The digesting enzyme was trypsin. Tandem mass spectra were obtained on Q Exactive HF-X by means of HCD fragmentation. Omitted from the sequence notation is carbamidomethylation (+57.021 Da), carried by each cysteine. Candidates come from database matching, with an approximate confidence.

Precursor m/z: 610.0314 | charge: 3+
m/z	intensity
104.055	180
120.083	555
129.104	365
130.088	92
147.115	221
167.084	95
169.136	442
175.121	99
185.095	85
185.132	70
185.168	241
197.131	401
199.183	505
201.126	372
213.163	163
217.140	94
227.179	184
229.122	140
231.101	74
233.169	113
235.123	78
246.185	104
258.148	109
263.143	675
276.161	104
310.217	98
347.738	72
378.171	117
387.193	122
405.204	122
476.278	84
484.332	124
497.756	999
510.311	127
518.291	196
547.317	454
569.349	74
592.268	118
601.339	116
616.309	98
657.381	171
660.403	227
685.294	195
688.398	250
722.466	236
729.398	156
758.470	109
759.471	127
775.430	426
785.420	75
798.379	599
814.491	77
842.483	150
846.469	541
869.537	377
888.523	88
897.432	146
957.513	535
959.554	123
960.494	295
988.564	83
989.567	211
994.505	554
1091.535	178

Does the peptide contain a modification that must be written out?
No, there is none to report.

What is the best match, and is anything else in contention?
1. VLKPNGLFIASGIIEEK	secure

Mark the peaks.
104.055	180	unknown
120.083	555	F immonium
129.104	365	y_1-18
130.088	92	y_1-17
147.115	221	y_1
167.084	95	unknown
169.136	442	unknown
175.121	99	unknown
185.095	85	unknown
185.132	70	unknown
185.168	241	a_2
197.131	401	unknown
199.183	505	unknown
201.126	372	unknown
213.163	163	b_2
217.140	94	unknown
227.179	184	unknown
229.122	140	unknown
231.101	74	unknown
233.169	113	unknown
235.123	78	unknown
246.185	104	unknown
258.148	109	y_2-18
263.143	675	unknown
276.161	104	y_2
310.217	98	unknown
347.738	72	unknown
378.171	117	unknown
387.193	122	y_3-18
405.204	122	y_3
476.278	84	unknown
484.332	124	unknown
497.756	999	unknown
510.311	127	unknown
518.291	196	y_4
547.317	454	unknown
569.349	74	unknown
592.268	118	unknown
601.339	116	unknown
616.309	98	unknown
657.381	171	unknown
660.403	227	unknown
685.294	195	unknown
688.398	250	y_6
722.466	236	b_7
729.398	156	unknown
758.470	109	unknown
759.471	127	unknown
775.430	426	y_7
785.420	75	unknown
798.379	599	unknown
814.491	77	unknown
842.483	150	unknown
846.469	541	y_8
869.537	377	b_8
888.523	88	unknown
897.432	146	unknown
957.513	535	unknown
959.554	123	y_9
960.494	295	unknown
988.564	83	unknown
989.567	211	unknown
994.505	554	unknown
1091.535	178	unknown

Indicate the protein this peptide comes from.
Ribosomal protein L11 methyltransferase (prmA, A0A1D2L8J4, Brochothrix thermosphacta), residues 264 to 280.

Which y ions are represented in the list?
y1, y2, y3, y4, y6, y7, y8 and y9.

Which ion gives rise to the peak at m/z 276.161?
m/z 276.161 is labelled y_2, which refers to the last 2 residues (EK), charge 1+.

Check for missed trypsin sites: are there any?
None.